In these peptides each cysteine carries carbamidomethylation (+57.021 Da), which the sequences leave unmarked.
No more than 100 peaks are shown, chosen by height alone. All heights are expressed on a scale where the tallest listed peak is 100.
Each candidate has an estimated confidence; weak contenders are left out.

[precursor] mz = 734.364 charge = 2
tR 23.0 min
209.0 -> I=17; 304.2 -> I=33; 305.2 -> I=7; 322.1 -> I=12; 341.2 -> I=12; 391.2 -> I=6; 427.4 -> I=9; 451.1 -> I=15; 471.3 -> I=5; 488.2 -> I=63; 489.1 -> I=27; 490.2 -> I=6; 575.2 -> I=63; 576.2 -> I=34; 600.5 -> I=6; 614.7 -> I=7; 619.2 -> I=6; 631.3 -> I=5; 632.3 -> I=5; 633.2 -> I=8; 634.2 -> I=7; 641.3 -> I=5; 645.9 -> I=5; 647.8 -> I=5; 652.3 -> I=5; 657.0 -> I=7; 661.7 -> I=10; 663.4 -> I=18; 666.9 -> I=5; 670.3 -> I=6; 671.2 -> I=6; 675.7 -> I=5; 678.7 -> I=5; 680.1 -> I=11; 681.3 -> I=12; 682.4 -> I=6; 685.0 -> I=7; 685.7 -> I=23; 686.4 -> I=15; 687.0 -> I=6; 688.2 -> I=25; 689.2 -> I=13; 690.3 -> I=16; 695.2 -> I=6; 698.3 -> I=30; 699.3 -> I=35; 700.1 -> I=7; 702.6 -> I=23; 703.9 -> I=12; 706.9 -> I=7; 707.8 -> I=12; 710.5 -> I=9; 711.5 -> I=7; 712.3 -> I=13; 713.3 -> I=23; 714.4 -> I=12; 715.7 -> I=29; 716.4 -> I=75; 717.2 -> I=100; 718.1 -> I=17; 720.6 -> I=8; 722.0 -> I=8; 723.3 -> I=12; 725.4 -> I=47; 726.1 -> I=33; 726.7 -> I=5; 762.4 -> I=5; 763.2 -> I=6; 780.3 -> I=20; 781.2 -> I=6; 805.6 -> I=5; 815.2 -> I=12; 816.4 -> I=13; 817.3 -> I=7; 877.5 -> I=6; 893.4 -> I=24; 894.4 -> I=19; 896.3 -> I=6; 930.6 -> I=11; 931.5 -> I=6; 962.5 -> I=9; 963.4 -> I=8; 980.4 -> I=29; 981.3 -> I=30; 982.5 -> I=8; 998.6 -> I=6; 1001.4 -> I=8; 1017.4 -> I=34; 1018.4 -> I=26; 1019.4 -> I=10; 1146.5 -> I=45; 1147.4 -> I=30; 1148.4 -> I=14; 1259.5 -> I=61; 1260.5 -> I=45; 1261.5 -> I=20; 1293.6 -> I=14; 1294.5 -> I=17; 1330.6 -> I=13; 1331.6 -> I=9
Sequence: HAIESNQLSPTDR - confident, 99%
PTMs: none; Formula: C60H98N20O23; Theoretical neutral mass: 1466.7114 Da
Fragment annotation: b2 at 209.0; b3-H2O at 304.2; b3 at 322.1; y3 at 391.2; b4 at 451.1; y4 at 488.2; y4 M+1 at 489.1; y5 at 575.2; b6 at 652.3; y6-H2O at 670.3; y6 at 688.2; y6 M+1 at 689.2; precursor-H2O²⁺ at 725.4; precursor-NH3²⁺ at 726.1; b7-H2O at 762.4; b7-NH3 at 763.2; b7 at 780.3; b7 M+1 at 781.2; y7 at 816.4; y7 M+1 at 817.3; b8 at 893.4; b9-H2O at 962.5; b9 at 980.4; y9 at 1017.4; y9 M+1 at 1018.4; y10 at 1146.5; y10 M+1 at 1147.4; y11 at 1259.5; y11 M+1 at 1260.5; b12 at 1293.6; y12 at 1330.6; y12 M+1 at 1331.6

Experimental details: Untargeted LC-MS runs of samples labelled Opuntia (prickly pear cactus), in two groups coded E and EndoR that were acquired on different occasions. For digestion, trypsin was used. Precursor fragmentation: CID. Fragment tolerance: 0.5 m/z.